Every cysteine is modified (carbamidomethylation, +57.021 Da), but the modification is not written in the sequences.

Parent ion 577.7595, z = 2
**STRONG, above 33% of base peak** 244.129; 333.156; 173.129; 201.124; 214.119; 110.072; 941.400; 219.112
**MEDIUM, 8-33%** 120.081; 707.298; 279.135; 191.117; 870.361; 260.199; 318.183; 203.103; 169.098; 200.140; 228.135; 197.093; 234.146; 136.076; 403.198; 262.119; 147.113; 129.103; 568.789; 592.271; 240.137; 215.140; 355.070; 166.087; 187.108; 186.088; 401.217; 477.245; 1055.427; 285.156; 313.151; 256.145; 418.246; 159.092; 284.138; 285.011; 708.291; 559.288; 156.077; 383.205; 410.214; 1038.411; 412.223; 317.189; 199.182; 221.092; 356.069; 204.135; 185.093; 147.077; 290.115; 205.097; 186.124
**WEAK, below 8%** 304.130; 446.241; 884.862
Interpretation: VNAYDDGWSK [secure, 99%]
Modified residues: none | Calculated mass: 1153.5040 Da | Precursor error: +0.4 ppm | Backbone bonds with an ion: 8 of 9 | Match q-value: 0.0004 | Organism: Marchantia polymorpha | Precursor neutral mass: 1153.504 Da | Stretches of unproven order: G7-W8
Fragment assignments:
mz,ion
147.11,y1+ +K
234.15,y2+ +S
477.25,y4+ +GW
592.27,y5+ +D
707.30,y6+ +D
870.36,y7+ +Y
941.40,y8+ +A
1055.43,y9+ +N
214.12,b2+ +VN
285.16,b3+ +A
129.10,y1-H2O+
403.20,y3-NH3+
1038.41,y9-NH3+
197.09,b2-NH3+
186.12,a2+
136.08,Imm-Y
159.09,Imm-W

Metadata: Sample organism: Marchantia polymorpha. The protein sample was treated with trypsin for digestion. Fragmentation: HCD; instrument: Q Exactive.